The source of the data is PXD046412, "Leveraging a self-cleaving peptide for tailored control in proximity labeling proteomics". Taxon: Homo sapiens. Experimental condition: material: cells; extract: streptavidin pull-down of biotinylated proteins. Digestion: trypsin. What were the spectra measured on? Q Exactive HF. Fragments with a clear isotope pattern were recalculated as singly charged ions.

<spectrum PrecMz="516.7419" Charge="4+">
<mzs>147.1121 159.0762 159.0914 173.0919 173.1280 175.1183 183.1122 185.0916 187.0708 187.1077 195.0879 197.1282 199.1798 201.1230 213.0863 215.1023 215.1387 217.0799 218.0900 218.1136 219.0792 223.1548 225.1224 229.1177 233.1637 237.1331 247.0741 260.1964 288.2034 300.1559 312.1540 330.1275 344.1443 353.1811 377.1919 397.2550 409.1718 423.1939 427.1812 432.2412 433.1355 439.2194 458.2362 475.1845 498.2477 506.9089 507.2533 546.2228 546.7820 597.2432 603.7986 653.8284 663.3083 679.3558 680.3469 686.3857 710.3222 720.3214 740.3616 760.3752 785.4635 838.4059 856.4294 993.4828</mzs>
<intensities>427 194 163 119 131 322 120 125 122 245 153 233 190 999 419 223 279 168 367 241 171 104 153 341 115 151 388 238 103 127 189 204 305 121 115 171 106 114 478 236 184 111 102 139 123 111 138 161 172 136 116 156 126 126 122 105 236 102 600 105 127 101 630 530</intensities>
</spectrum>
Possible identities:
1. MDIDAPDVDVHGPDW[Trp->Kynurenin]HLK (85%)
2. something unlisted (15%)
PTMs: oxidation to kynurenine on W15 | Monoisotopic mass: 2062.9418 Da | Matched intensity: 35% | Bond coverage: 10 of 17 | Source protein: Neuroblast differentiation-associated protein AHNAK (AHNAK, Q09666) | Residues: 2030-2047 | Organism: Homo sapiens | Precursor neutral mass: 2062.938 Da | Order not fixed by the main ion series: M1-D2, I3-D4, P6-D7, V8-D9, G12-W15
Annotated peaks: 147.1121: y1 | 159.0914: Imm-W | 219.0792: a2 | 247.0741: b2 | 260.1964: y2 | 300.1559: IDA internal | 312.1540: PDV internal | 330.1275: DVD internal | 344.1443: DID internal | 397.2550: y3 | 427.1812: PDVD internal | 475.1845: b4 | 546.2228: b5 | 546.7820: y9(2+) | 653.8284: y11(2+) | 663.3083: PDVDVH internal | 856.4294: y7 | 993.4828: y8